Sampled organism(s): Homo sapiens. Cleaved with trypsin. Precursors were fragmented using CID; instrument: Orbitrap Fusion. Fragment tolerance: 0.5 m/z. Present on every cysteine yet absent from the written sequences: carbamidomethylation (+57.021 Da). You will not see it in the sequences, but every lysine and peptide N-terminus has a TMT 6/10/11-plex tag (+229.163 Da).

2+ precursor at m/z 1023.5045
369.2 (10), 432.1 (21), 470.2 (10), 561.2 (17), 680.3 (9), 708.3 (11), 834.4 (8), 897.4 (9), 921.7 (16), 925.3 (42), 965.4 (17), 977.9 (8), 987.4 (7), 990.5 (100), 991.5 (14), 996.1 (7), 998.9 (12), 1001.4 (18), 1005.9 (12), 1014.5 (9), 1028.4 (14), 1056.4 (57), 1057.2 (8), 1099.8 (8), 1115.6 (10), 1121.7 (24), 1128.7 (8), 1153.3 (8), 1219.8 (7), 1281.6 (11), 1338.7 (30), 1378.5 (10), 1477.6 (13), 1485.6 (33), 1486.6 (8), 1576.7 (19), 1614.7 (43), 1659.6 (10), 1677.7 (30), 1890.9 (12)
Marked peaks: 369.2 [y3 +PPR], 470.2 [y4 +T], 990.5 [y9], 1121.7 [y10 +M], 1281.6 [y11 +C], 1338.7 [y12 +G], 1485.6 [y13 +F], 1614.7 [y14 +E], 432.1 [b2 +SD], 561.2 [b3 +E], 708.3 [b4 +F], 925.3 [b6 +GC], 1056.4 [b7 +M], 1378.5 [b10 +PPQ], 1477.6 [b11 +V], 1576.7 [b12 +V], 1677.7 [b13 +T], 1659.6 [b13-H2O], 680.3 [a4], 897.4 [a6], 1028.4 [a7], 1014.5 [p-H2O 2+], 991.5 [y9 isotope], 1057.2 [b7 isotope], 1486.6 [y13 isotope]
First choice: SDEFGCMPPQVVTPPR (prob. 0.99)
Modified residues: only the fixed ones
Chemical formula: C86[13C]4H141N22[15N]O27S2
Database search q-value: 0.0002
Species: Homo sapiens
Neutral mass: 2044.994 Da